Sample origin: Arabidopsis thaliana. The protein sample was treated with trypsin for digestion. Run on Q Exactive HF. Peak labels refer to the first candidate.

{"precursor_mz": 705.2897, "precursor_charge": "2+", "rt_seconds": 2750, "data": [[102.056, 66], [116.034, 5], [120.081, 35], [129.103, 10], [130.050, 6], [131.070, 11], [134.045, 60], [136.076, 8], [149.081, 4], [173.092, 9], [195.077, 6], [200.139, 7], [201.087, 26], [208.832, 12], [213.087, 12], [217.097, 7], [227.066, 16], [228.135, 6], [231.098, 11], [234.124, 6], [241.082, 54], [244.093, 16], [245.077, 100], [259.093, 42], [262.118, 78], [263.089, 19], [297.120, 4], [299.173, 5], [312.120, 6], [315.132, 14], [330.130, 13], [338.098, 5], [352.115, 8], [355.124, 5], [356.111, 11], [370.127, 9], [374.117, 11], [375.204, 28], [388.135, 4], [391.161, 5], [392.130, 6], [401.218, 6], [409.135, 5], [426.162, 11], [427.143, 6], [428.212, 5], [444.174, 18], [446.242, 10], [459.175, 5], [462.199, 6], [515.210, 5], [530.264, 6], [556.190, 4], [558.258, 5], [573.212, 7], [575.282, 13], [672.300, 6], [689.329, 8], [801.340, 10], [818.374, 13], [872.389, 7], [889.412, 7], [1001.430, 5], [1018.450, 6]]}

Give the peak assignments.
102.056 (Imm-E), 116.034 (y1-18), 120.081 (Imm-F), 134.045 (y1), 173.092 (int(AE-28)), 200.139 (int(NI-28)), 201.087 (int(AE)), 228.135 (int(NI)), 231.098 (int(EE-28)), 234.124 (a2), 241.082 (int(EE-18)), 244.093 (int(EN)), 245.077 (y2-18), 259.093 (int(EE)), 262.118 (b2), 263.089 (y2), 297.120 (int(AEN-18)), 299.173 (int(NIA)), 312.120 (int(EAE-18)), 315.132 (int(AEN)), 330.130 (int(EAE)), 370.127 (int(EEE-18)), 374.117 (y3-18), 375.204 (b3), 388.135 (int(EEE)), 392.130 (y3), 428.212 (int(NIAE)), 444.174 (int(AENE)), 446.242 (b4), 459.175 (int(EAEE)), 558.258 (b5-17), 575.282 (b5), 672.300 (b6-17), 689.329 (b6), 801.340 (b7-17), 818.374 (b7), 872.389 (b8-17), 889.412 (b8), 1001.430 (b9-17), 1018.450 (b9)

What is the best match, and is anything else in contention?
* FNIAENEAEEED (very high, 99%)

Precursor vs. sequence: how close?
With a calculated m/z of 705.2888, the error comes to +1.3 ppm.